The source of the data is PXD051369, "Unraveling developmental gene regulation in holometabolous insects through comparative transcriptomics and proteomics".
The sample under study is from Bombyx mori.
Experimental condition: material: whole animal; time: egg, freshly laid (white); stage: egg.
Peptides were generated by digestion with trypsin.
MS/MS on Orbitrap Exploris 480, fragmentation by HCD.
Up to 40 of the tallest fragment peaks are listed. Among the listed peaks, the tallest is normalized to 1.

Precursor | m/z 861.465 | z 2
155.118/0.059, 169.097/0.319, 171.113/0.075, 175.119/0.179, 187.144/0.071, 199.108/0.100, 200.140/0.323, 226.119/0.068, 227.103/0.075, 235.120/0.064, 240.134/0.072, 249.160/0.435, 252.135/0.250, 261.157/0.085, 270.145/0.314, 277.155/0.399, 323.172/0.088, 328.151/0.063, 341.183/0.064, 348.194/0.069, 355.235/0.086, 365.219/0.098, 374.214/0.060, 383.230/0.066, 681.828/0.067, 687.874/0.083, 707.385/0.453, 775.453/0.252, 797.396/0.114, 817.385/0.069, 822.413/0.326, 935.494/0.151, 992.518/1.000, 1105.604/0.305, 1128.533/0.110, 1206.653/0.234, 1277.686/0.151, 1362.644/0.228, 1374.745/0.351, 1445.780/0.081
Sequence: LYAPATIGIDGYLQAR, probability 99%
Monoisotopic mass: 1720.9148 Da; Source protein: Pentatricopeptide repeat-containing protein 2 (A0A8R2AFI7); Neutral mass: 1720.915 Da; Cleavage: one end was not made by the enzyme; Residues the ladder does not order: L1-Y2, G11-L13, Q14-A15
Peak labels:
155.118/0.059 ?, 169.097/0.319 AP internal, 171.113/0.075 IG internal, 175.119/0.179 y1, 187.144/0.071 ?, 199.108/0.100 ?, 200.140/0.323 ?, 226.119/0.068 ?, 227.103/0.075 ?, 235.120/0.064 ?, 240.134/0.072 APA internal, 249.160/0.435 a2, 252.135/0.250 PAT-H2O internal, 261.157/0.085 ?, 270.145/0.314 PAT internal, 277.155/0.399 b2, 323.172/0.088 ?, 328.151/0.063 ?, 341.183/0.064 APAT internal, 348.194/0.069 b3, 355.235/0.086 ?, 365.219/0.098 ?, 374.214/0.060 y3, 383.230/0.066 PATI internal, 681.828/0.067 ?, 687.874/0.083 y13++, 707.385/0.453 y6, 775.453/0.252 ?, 797.396/0.114 ?, 817.385/0.069 ?, 822.413/0.326 y7, 935.494/0.151 y8, 992.518/1.000 y9, 1105.604/0.305 y10, 1128.533/0.110 ?, 1206.653/0.234 y11, 1277.686/0.151 y12, 1362.644/0.228 ?, 1374.745/0.351 y13, 1445.780/0.081 y14